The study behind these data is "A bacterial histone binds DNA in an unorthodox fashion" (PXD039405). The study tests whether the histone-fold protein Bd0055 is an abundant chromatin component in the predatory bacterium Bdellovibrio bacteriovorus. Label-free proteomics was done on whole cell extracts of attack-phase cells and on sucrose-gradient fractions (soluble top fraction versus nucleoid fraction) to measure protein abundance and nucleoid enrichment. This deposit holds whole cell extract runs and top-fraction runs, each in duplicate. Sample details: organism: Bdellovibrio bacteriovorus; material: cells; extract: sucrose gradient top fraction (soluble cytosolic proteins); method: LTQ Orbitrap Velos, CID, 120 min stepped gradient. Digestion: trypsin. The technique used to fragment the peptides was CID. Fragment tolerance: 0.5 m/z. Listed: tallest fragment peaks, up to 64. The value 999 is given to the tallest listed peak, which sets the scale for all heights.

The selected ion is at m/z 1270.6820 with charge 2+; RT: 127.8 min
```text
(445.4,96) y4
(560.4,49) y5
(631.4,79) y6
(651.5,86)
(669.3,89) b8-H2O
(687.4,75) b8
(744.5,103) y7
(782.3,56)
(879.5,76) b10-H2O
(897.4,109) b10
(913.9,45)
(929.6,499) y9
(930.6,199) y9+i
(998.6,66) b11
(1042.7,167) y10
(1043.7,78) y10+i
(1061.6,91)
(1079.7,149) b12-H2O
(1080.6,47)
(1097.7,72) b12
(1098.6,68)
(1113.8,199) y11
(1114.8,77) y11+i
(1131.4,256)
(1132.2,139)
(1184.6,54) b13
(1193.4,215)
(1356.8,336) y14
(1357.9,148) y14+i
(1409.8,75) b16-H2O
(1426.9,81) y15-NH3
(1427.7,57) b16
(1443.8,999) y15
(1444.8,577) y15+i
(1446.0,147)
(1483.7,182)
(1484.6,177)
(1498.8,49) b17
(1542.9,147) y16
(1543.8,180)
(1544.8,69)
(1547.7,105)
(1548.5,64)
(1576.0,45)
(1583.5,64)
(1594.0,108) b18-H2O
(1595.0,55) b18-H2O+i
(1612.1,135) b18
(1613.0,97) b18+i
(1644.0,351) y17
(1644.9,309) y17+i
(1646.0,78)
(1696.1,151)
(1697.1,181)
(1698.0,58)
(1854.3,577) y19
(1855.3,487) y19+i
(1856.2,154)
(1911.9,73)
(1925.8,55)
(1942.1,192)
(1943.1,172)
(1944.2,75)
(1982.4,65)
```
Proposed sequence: AAAGDLTSPITVSGADAIGQLADGIQK [90%]
Precursor error: +14.4 ppm
Explained intensity: 67%
Cleavages seen: 12 of 26
Precursor neutral mass: 2539.349 Da